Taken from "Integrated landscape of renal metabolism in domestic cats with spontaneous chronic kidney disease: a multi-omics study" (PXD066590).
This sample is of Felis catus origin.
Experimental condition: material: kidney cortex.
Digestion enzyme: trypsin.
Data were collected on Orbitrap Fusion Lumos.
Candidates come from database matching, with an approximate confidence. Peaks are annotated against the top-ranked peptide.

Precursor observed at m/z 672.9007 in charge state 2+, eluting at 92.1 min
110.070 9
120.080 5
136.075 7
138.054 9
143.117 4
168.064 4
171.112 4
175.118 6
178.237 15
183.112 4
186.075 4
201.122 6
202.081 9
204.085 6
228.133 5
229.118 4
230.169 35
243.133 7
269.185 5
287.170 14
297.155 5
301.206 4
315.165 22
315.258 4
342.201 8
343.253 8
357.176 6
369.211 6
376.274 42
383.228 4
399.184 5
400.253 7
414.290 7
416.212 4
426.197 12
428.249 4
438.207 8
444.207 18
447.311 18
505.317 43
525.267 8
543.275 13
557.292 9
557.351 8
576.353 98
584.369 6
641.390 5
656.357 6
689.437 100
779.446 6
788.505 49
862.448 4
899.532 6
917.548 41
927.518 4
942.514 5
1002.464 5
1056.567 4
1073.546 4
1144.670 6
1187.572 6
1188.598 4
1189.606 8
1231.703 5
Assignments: {"y1": 376.274, "y2": 505.317, "y3": 576.353, "y4": 689.437, "y5": 788.505, "y6": 917.548, "y9": 1144.670, "y10": 1231.703, "b2": 201.122, "b4": 315.165, "b5": 428.249, "b6": 557.292, "b7": 656.357, "y6-H2O": 899.532, "b2-H2O": 183.112, "b4-H2O": 297.155, "a4": 287.170, "a5": 400.253, "GL-CO internal": 143.117, "GL internal": 171.112, "SGG internal": 202.081, "GGL internal": 228.133, "EV internal": 229.118, "LE internal": 243.133, "LEV internal": 342.201, "GGLE internal": 357.176, "intact tag": 230.169}
Peptide: ISGGLEVLAEK[TMT6plex]
Reliability: confident
Formula: C57[13C]4H106N13[15N]O19 | Calculated monoisotopic mass: 1343.7863 Da | Matched intensity: 68% | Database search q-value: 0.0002 | Precursor neutral mass: 1343.787 Da | Residues the ladder does not order: none